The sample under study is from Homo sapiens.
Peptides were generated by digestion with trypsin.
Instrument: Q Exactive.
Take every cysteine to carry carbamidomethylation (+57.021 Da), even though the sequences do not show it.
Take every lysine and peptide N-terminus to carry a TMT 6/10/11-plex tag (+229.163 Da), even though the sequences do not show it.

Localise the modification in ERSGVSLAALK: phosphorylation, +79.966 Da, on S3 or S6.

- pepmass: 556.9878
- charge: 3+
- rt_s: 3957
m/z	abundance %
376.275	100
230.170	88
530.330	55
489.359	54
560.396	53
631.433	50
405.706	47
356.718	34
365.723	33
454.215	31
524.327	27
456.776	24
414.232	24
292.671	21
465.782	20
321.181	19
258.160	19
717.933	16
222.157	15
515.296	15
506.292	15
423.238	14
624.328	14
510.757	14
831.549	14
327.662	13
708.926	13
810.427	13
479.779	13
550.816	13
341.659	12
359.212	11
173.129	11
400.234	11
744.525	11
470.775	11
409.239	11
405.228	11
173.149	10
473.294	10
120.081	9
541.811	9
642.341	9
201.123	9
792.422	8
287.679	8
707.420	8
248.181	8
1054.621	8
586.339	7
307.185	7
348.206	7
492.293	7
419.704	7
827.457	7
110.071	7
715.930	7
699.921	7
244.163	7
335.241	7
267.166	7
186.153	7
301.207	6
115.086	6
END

The modification must be on S3, not on S6, to fit b3(2+) at 341.659, b5(2+) at 419.704 and y6 at 831.549. The location is S3: ERS[Phospho]GVSLAALK.

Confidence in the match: 0.99
Peaks accounted for:
y1 +K 376.28
y2 +L 489.36
y3 +A 560.40
y4 +A 631.43
y6 +SL 831.55
b1 +E 359.21
b2(2+) +R 258.16
b3(2+) +S[Phospho] 341.66
b5(2+) +GV 419.70
b3-H3PO4(2+) 292.67
b4-H3PO4(2+) 321.18
b6-H3PO4 827.46
b6-H3PO4(2+) 414.23
b6-H2O(2+) 454.22
b7-H3PO4(2+) 470.78
b7-H2O(2+) 510.76
b8-H3PO4(2+) 506.29
b9-H3PO4(2+) 541.81
parent-H3PO4(3+) 524.33
int(SL-CO) 173.13
int(SL) 201.12
tag ion 230.17